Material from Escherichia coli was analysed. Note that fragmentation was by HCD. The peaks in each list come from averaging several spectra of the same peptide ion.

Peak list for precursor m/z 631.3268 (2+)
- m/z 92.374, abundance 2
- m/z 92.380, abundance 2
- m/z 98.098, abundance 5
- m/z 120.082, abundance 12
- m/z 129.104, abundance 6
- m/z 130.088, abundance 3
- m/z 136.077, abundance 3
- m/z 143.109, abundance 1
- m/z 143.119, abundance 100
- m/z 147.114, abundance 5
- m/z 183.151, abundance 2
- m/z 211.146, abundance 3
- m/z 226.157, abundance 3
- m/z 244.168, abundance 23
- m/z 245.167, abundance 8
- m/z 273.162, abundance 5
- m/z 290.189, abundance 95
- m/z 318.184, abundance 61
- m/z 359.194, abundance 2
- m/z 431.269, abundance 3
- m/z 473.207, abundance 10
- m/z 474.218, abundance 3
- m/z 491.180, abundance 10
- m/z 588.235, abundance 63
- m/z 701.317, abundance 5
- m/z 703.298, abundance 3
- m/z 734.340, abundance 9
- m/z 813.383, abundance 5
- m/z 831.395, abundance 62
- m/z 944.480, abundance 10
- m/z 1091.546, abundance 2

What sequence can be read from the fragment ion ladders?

The precursor, m/z 631.3268 with charge state 2+, has neutral mass 1260.639 Da.

y series, reading in from the C-terminus, initial value water plus a proton (19.018):
y1 147.114: +128.096 = K
y2 244.168: +97.054 = P
y3 359.194: +115.026 = D
y? 734.340: +375.146 = a gap, left open
y? 831.395: +97.055 = P
y? 944.480: +113.085 = L/I
y? 1091.546: +147.066 = F
From the end of the y ladder to the whole peptide (MH+): 170.10 = a gap (could be A + V, or G + L/I, in either order)

The b series is read from the N-terminus and starts from a proton (1.007):
b? 318.184: +317.177 = a gap, left open
b? 431.269: +113.085 = L/I

That gives <gap 170.10>FLP<gap 375.146>DPK; these steps do not settle the rest. Each L may be isoleucine.

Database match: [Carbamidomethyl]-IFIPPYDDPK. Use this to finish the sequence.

- [Carbamidomethyl]-I: calculated 170.106, observed 170.10
- PYD: calculated 375.143, observed 375.146
The peptide's calculated mass is 1260.639 Da.

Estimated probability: 0.99
Peak labels:
Imm-F	120.082
y1-H2O	129.104
y1-NH3	130.088
Imm-Y	136.077
a1	143.119
y1	147.114
internal IP-CO	183.151
internal IP	211.146
y2-H2O	226.157
y2	244.168
y2+i	245.167
a2	290.189
b2	318.184
y3	359.194
b3	431.269
internal PPYD	473.207
internal PPYD+i	474.218
internal PYDD	491.180
internal PPYDD	588.235
y6	734.340
y7-H2O	813.383
y7	831.395
y8	944.480
y9	1091.546